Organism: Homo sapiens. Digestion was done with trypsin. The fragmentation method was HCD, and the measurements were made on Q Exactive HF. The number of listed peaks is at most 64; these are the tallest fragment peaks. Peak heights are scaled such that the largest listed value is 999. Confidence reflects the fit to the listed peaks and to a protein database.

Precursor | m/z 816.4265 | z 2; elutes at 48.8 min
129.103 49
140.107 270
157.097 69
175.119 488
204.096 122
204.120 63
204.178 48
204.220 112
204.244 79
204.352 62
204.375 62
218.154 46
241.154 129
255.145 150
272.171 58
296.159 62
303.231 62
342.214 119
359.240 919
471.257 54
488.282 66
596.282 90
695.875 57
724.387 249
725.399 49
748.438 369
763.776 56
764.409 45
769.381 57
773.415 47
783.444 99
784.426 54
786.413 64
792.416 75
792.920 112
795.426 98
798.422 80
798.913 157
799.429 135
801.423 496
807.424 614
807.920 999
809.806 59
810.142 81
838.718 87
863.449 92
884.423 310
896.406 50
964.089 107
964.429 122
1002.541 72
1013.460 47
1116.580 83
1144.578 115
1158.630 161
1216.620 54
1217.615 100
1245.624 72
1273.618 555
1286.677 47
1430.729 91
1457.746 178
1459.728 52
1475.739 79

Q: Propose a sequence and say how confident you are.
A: SPGSQGVRDFIEK(prop)R
Estimated probability: 90%

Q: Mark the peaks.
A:
a2 157.097
y1 175.119
y2-17 342.214
y2 359.240
y3-17 471.257
y3 488.282
y11^2 695.875
y12^2 724.387
y5 748.438
y13-17^2 764.409
precursor-18^2 807.424
precursor-17^2 807.920
b9 884.423
y7-17 1002.541
a11 1116.580
b11 1144.578
y9-17 1158.630
a12 1245.624
b12 1273.618
y10-17 1286.677
y12-17 1430.729
b13 1457.746

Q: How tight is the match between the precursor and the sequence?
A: The mass error is -2.6 ppm, as the calculated m/z is 816.4286.

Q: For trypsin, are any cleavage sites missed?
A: Yes: after R8 (1 in all).

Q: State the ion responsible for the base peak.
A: m/z 807.920 represents precursor-17^2, namely the whole peptide after loss of ammonia.

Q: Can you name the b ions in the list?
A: b9, b11, b12 and b13.